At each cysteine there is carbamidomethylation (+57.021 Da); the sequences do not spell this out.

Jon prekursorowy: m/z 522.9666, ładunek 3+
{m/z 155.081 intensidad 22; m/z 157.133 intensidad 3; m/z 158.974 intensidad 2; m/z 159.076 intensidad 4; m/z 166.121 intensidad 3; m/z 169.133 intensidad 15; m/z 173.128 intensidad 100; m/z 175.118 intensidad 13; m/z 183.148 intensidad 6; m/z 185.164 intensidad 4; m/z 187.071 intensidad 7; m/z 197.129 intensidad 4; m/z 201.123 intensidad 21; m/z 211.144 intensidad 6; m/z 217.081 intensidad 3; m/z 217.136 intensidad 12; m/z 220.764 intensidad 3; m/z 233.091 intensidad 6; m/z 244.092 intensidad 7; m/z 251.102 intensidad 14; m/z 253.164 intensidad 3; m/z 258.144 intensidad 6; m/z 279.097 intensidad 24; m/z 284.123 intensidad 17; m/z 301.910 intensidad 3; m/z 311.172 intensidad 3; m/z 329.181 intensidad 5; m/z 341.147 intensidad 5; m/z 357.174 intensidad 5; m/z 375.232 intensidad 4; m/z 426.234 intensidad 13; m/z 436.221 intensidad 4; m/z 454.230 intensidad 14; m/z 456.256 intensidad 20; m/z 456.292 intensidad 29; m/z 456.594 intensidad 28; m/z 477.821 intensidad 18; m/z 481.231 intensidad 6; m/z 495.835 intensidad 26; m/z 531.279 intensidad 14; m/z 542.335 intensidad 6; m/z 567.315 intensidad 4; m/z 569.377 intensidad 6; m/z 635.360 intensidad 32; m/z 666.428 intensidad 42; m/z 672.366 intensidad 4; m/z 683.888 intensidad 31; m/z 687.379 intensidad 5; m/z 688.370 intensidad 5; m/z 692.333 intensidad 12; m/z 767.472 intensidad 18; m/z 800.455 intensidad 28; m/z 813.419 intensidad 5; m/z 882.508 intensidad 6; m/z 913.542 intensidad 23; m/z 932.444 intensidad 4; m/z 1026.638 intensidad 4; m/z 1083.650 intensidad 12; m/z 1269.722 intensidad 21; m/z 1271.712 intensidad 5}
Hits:
1. TVPGEGLIIRPSAEK (99%)
Monoisotopic mass: 1565.8777 Da; Bonds covered: 8 of 14; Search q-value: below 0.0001; Species: Pseudomonas aeruginosa; Precursor neutral mass: 1565.878 Da
Matched peaks: 173.13 = a2, 635.36 = y12++, 683.89 = y13++, 800.46 = y7, 913.54 = y8, 201.12 = b2, 1269.72 = y12, 284.12 = internal PGE, 454.23 = internal PGEGL, 531.28 = y5, 1083.65 = y10, 244.09 = internal GEG, 258.14 = y2-H2O, 542.34 = y10++, 357.17 = internal GEGL, 687.38 = y6, 341.15 = internal PGEG, 329.18 = y3-H2O, 1026.64 = y9, 567.32 = internal PGEGLI

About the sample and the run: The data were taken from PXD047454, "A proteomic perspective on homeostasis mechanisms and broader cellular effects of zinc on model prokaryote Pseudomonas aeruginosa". The biological source of the sample is Pseudomonas aeruginosa PAO1. Conditions of this sample: material: cells; medium: M9 minimal medium; time: 16 h (mid-log phase). Protease used: trypsin. Source instrument: Q Exactive.